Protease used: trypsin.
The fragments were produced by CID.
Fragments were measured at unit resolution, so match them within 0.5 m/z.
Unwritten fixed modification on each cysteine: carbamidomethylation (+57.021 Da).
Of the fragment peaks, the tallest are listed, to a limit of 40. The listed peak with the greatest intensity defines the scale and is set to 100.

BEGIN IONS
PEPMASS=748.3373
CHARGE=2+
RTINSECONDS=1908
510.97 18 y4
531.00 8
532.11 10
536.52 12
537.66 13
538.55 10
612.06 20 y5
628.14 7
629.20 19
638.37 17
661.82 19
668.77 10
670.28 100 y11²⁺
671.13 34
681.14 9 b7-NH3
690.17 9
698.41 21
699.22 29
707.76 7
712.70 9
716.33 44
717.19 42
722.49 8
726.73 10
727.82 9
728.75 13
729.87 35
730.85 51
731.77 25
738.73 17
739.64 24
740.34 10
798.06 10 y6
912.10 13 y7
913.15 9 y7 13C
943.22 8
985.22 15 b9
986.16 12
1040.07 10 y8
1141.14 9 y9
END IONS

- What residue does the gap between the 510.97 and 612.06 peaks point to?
  It works out to 101.09, which fits threonine (T) (residue mass 101.05).

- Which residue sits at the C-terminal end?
  Lysine, K.

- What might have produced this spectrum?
  VGPTTQNWTGCM[+15.9949]K (confidence 99%)

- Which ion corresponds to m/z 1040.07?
  What appears at m/z 1040.07 is y8, namely the last 8 residues (QNWTGCMK), charge 1+.